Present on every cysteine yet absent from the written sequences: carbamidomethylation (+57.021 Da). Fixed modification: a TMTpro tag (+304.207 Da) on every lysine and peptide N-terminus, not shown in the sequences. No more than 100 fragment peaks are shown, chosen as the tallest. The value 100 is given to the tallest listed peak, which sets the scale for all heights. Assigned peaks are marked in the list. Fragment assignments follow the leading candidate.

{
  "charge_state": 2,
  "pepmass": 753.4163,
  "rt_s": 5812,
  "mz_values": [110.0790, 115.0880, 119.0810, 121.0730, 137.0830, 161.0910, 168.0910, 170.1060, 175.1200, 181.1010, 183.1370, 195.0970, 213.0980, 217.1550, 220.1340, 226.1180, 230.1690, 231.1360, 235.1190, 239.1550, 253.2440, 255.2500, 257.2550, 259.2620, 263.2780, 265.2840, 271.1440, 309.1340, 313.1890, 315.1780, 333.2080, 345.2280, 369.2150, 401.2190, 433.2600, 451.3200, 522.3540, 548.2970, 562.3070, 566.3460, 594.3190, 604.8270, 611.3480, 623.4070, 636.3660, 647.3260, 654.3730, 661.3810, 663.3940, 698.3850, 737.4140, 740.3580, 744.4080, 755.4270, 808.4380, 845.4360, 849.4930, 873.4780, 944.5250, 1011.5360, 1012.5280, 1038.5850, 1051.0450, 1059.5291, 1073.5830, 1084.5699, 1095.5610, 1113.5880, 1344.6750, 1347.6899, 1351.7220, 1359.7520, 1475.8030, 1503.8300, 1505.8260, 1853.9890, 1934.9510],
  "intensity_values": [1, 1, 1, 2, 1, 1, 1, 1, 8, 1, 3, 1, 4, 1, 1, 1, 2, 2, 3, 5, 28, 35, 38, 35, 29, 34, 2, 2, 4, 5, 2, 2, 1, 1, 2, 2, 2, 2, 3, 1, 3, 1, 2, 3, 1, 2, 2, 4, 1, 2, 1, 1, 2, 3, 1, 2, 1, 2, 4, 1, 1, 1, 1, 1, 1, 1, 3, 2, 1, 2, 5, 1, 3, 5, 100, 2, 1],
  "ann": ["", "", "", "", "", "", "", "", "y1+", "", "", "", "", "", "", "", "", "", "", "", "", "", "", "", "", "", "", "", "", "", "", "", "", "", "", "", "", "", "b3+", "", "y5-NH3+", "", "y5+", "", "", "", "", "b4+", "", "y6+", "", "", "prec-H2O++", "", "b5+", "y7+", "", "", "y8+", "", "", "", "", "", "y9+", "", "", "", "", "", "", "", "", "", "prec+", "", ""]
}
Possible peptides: {"GAEVFSPPIER": 0.90}
Monoisotopic mass: 1504.8210 Da; Share of listed intensity explained: 30%; Bonds covered: 6 of 10; Stretches of unproven order: G1-A2, P7-E10

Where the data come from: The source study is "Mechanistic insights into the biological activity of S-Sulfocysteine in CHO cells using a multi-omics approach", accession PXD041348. Sample origin: Cricetulus griseus. Peptides were generated by digestion with trypsin. Spectra from timsTOF Pro.